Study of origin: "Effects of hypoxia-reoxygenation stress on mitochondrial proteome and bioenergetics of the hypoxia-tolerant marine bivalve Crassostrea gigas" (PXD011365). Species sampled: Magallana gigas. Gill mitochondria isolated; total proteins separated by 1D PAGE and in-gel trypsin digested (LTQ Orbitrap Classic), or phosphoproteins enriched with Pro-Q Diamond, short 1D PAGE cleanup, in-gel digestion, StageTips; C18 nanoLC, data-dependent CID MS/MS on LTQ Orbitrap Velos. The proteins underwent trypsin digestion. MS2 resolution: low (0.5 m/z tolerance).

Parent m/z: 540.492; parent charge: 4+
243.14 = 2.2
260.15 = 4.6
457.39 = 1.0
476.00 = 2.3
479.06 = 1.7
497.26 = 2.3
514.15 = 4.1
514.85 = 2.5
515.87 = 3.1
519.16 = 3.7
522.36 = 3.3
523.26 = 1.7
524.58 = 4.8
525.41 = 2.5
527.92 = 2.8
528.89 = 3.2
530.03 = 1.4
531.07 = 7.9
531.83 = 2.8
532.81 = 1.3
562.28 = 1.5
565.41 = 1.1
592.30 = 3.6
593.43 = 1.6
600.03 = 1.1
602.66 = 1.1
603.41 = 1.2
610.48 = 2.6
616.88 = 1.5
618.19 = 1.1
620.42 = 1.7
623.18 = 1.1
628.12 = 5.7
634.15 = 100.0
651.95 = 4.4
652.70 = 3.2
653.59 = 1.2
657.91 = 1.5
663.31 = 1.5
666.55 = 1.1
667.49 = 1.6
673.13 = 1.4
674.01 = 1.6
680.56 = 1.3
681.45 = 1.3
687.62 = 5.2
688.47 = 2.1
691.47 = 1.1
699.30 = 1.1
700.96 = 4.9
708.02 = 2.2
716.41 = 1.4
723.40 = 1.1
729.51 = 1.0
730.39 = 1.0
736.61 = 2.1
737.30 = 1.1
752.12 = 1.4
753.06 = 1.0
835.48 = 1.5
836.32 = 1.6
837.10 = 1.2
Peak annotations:
634.15	y17(3+)
260.15	b2
Best match: VC(cam)PMVEEDAGHMFHSSAVR
Probability correct: 0.99
Matched intensity: 44%